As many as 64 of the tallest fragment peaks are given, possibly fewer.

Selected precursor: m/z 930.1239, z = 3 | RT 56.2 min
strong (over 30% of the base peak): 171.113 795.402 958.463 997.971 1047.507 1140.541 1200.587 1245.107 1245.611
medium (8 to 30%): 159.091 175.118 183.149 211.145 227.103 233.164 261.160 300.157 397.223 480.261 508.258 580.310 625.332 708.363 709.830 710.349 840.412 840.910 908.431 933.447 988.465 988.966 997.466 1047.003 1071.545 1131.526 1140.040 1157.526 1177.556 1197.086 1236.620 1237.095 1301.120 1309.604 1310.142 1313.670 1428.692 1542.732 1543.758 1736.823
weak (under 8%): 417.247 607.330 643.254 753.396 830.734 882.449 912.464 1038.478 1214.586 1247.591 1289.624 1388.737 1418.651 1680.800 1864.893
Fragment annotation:
175.118  y(1) +R
417.247  y(3) +LE
580.310  y(4) +Y
708.363  y(5) +Q
795.402  y(6) +S
958.463  y(7) +Y
1071.545  y(8) +L
1200.587  y(9) +E
1313.670  y(10) +I
1428.692  y(11) +D
1542.732  y(12) +N
840.412  y(13)^2 +H
1736.823  y(14) +G
1864.893  y(16) +GA
997.466  y(17)^2 +E
1047.003  y(18)^2 +V
1140.040  y(19)^2 +W
1245.107  y(21)^2 +PL
171.113  b(2) +AV
300.157  b(3) +E
1038.478  y(18)-NH3^2
1131.526  y(19)-NH3^2
1301.120  y(22)-NH3^2
988.465  b(18)-H2O^2
988.966  b(18)-NH3^2
1177.556  b(21)-H2O^2
183.149  internal PL-CO
211.145  internal PL
227.103  internal EP
397.223  internal PLW
625.332  internal PLWVE
159.091  W immonium
840.910  y(13)^2 13C
997.971  y(17)^2 13C
1047.507  y(18)^2 13C
1140.541  y(19)^2 13C
Candidate peptides:
- AVEPLWVEGAGHNDIELYSQYLER	0.99
Modifications: none | Calculated monoisotopic mass: 2787.3504 Da | Mass error: -0.2 ppm | Matched intensity: 66% | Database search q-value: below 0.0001 | From protein: Alpha/beta hydrolase domain-containing protein 17A (ABHD17A, Q96GS6) | Location: 273-296 | Species: Homo sapiens | Order not shown by the fragments: A1-V2, P4-L5, G9-A10, L22-E23

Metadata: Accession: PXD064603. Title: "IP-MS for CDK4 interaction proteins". Organism of origin: Homo sapiens. Conditions of this sample: strain: HEK-293T; material: cells; genotype: Flag-CDK4 overexpression; treatment: anti-Flag immunoprecipitation; time: 48 h after transfection; extract: Flag M2-agarose pull-down, SDS-PAGE. Digestion enzyme: trypsin. Precursors were fragmented using HCD; instrument: Orbitrap Fusion Lumos.